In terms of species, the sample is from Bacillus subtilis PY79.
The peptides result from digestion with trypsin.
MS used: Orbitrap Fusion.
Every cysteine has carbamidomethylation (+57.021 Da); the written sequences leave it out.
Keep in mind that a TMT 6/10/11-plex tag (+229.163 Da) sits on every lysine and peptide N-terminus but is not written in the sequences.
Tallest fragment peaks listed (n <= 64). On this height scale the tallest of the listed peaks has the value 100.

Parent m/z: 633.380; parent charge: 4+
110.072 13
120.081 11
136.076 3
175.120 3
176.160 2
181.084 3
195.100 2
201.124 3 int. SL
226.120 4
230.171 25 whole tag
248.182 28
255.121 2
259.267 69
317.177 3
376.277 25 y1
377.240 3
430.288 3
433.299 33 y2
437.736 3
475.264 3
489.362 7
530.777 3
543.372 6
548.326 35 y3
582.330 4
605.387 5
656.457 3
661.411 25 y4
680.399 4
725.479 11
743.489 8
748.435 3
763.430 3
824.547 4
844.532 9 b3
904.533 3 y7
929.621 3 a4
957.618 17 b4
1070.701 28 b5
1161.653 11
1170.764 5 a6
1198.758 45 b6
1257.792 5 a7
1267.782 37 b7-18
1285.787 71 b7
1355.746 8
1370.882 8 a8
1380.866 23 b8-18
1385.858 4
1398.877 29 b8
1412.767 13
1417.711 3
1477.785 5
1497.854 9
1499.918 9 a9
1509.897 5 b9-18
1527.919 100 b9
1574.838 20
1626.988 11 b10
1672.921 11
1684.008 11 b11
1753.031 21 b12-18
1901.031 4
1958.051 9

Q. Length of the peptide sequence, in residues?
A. Residues: 17.

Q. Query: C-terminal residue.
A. Lysine, K.

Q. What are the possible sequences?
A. KQELLQSLEVGSVLDGK (0.99)